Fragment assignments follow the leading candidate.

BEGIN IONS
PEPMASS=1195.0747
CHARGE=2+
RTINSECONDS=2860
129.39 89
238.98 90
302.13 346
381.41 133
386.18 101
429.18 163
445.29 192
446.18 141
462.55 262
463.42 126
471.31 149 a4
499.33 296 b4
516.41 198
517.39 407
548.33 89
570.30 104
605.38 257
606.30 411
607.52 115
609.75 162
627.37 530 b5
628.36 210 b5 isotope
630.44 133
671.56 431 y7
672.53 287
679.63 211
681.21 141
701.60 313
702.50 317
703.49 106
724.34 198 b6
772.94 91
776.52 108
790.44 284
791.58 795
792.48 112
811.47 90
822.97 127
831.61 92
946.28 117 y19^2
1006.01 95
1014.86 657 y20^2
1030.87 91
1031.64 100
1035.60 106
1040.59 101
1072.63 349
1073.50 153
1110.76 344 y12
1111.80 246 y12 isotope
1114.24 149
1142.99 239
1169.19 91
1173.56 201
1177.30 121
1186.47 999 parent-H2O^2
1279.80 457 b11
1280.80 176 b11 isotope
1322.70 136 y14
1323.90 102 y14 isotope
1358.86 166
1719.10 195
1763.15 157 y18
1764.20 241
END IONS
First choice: MDDHKPIETPDGPAVDTPGIGAR
Confidence: fairly high
PTMs: none
Chemical formula: C101H161N29O36S
Monoisotopic mass: 2388.1380 Da
Precursor mass error: -1.3 ppm
From protein: Sulfite reductase [NADPH] hemoprotein beta-component (cysI, A9W4X6)
Residues whose order the peaks leave open: M1-D3, I7-T9, P10-D11, G12-D16, T17-R23

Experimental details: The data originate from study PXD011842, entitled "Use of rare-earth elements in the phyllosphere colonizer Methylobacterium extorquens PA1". Species sampled: Methylorubrum extorquens PA1. Conditions of this sample: strain: PA1; material: bacterial cells. Proteolytic enzyme: trypsin. Peptides were fragmented with HCD and the spectra were recorded on Orbitrap Fusion. Low-resolution MS/MS; allow 0.5 m/z on fragment masses.